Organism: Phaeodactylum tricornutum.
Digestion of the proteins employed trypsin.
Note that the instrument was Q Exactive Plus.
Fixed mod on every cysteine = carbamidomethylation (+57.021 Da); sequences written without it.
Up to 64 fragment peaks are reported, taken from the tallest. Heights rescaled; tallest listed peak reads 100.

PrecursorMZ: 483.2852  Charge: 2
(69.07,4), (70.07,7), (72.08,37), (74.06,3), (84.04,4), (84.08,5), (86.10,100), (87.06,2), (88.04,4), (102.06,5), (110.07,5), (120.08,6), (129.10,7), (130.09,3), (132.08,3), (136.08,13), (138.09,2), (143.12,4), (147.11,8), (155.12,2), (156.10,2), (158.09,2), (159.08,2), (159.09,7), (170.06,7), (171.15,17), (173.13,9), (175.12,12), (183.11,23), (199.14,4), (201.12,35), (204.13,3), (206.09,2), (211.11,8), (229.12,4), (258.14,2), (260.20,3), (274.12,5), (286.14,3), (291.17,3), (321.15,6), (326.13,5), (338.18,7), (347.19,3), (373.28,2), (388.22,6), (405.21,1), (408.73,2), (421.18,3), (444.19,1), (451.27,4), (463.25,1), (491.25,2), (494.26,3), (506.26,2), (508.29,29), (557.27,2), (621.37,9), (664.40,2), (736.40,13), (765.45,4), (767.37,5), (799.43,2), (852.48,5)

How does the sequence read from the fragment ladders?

A neutral mass of 964.556 Da follows from the precursor at m/z 483.2852 with charge 2+.

Starting from water plus a proton (19.018), the y series reads from the C-terminus:
y1 147.11: +128.09 = K
y2 260.20: +113.09 = L/I
y3 373.28: +113.08 = L/I
y(n) 664.40: +291.12 = possibly Q + Y
y(n) 765.45: +101.05 = T
y(n) 852.48: +87.03 = S
Whole peptide (MH+) minus the last y ion: 113.08 = L/I

From these steps alone: LST[gap 291.12]LLK. I and L are not distinguished.

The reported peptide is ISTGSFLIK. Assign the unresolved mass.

GSF weighs 291.122, for the gap of 291.12.
Total: 964.559 Da calculated, 964.556 Da from the precursor.

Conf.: high, 99%
Peak assignments:
m/z 86.10: immonium L/I
m/z 201.12: b2+
m/z 183.11: b2-H2O+
m/z 173.13: a2+
m/z 147.11: y1+
m/z 129.10: y1-H2O+
m/z 120.08: immonium F
m/z 84.08: immonium K-NH3
m/z 852.48: y8+
m/z 765.45: y7+
m/z 74.06: immonium T
m/z 130.09: y1-NH3+
m/z 260.20: y2+
m/z 664.40: y6+
m/z 373.28: y3+
m/z 159.08: internal TG
m/z 405.21: internal GSFL